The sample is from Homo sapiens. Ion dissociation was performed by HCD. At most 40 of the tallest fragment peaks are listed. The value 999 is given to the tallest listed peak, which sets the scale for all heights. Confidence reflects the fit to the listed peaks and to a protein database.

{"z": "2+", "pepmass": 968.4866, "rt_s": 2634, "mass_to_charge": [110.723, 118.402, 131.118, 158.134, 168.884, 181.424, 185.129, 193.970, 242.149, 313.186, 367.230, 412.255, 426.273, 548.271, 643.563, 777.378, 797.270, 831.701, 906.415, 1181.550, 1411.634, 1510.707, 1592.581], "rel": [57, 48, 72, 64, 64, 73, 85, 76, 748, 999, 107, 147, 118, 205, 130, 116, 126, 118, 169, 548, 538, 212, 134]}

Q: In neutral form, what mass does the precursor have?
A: Neutral mass = 2 × (m/z − 1.00728) = 1934.959 Da.

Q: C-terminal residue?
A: The residue is lysine (K).

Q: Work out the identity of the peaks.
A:
mz,ion
185.13,int(AL)
242.15,b2
313.19,b3
412.26,int(QALV)
426.27,b4
548.27,y5
777.38,y7
906.42,y8
1181.55,y10
1411.63,y12
1510.71,y13

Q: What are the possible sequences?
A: LQALVTEFQETQSQDAK (high)

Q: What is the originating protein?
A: Armadillo repeat-containing protein 7 (ARMC7, Q9H6L4), residues 17 to 33.

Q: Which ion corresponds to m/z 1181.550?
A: The ion y10 accounts for m/z 1181.550: the last 10 residues (FQETQSQDAK), charge 1+.